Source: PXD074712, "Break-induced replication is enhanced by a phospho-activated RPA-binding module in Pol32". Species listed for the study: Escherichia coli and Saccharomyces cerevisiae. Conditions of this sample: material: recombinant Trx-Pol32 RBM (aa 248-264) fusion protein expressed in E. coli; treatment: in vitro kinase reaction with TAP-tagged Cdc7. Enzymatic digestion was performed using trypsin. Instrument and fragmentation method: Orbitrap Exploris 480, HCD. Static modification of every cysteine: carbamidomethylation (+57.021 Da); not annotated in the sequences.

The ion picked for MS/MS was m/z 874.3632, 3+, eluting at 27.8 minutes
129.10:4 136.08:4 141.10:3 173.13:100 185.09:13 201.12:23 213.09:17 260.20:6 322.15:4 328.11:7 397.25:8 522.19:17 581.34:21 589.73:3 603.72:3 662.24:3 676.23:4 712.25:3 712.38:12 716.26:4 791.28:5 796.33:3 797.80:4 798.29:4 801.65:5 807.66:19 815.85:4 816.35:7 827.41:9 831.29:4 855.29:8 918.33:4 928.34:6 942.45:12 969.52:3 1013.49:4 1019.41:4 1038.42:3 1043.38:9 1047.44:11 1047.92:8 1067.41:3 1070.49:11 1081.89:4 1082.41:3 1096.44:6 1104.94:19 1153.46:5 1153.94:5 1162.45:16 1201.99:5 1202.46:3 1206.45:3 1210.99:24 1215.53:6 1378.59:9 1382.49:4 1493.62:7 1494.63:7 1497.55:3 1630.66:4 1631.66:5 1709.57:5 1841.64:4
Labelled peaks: {"y2 +IK": 260.20, "y3 +H": 397.25, "y5 +PS": 581.34, "y11": 1215.53, "y12 +Y": 1378.59, "y13 +D": 1493.62, "y14^2+ +H": 815.85, "y17^2+ +N(deam)YE": 1019.41, "y18^2+ +G": 1047.92, "y19^2+ +N": 1104.94, "y20^2+ +D": 1162.45, "y21^2+ +P": 1210.99, "y21^3+": 807.66, "b2 +TV": 201.12, "y1-18": 129.10, "y19-17^2+": 1096.44, "y20-18^2+": 1153.46, "y20-17^2+": 1153.94, "y21-18^2+": 1201.99, "y21-17^2+": 1202.46, "a2": 173.13, "int. PS": 185.09, "int. PD": 213.09, "int. PSH": 322.15, "int. PDNGN(deam)Y": 662.24, "imm. Y": 136.08, "y14^2+ isotope": 816.35, "y13 isotope": 1494.63}
Peptide matches:
#1 TVPDNGN(deam)YEHDYEGADDM(ox)PSHIK (35%)
#2 TVPDN(deam)GNYEH(ox)DYEGADDMPSHIK (25%)
#3 TVPDN(deam)GNYEHDYEGADDM(ox)PSHIK (20%)
#4 anything else (20%)
These differ only in where the modification sits.
Precursor neutral mass: 2620.068 Da